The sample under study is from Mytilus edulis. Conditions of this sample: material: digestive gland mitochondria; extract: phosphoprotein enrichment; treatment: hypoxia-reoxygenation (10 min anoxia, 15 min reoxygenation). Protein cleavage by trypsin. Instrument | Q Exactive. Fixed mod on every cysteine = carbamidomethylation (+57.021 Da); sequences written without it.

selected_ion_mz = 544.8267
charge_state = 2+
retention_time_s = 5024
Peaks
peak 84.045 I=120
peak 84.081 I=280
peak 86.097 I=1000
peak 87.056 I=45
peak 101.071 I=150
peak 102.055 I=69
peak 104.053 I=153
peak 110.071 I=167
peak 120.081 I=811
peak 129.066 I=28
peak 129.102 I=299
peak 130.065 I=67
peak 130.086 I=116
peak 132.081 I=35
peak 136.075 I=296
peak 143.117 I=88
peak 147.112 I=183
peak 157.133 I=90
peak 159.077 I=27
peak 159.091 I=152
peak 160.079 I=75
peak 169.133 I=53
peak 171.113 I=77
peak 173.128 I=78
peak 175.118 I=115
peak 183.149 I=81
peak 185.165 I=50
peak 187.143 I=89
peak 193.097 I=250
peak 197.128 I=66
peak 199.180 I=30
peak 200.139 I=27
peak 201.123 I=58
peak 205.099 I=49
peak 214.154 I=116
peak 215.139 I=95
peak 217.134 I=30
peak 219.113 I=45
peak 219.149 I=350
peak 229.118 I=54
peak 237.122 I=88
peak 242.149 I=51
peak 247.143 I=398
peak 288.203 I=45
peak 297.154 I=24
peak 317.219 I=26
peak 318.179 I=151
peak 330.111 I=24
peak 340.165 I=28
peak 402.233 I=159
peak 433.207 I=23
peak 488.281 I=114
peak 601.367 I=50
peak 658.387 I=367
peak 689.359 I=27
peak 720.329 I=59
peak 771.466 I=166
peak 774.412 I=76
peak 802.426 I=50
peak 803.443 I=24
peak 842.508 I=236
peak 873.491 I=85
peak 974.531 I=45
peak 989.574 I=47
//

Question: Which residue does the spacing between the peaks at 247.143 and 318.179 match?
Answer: The two peaks differ by 71.036; this matches alanine (A), residue mass 71.037.

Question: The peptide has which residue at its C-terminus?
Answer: Residue: lysine (K).

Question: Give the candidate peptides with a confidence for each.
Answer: VFAIGIGNGIK (very high, 99%)

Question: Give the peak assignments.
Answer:
86.097,imm. L/I
120.081,imm. F
247.143,b2
658.387,b7
219.149,a2
129.102,y1-H2O
84.081,imm. K-NH3
842.508,y9
147.112,y1
771.466,y8
318.179,b3
130.086,y1-NH3
488.281,b5
143.117,internal IG-CO
171.113,internal IG
242.149,internal AIG
601.367,b6
989.574,y10
87.056,imm. N
219.113,internal FA
317.219,y3

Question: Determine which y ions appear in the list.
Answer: y1, y3, y8, y9 and y10.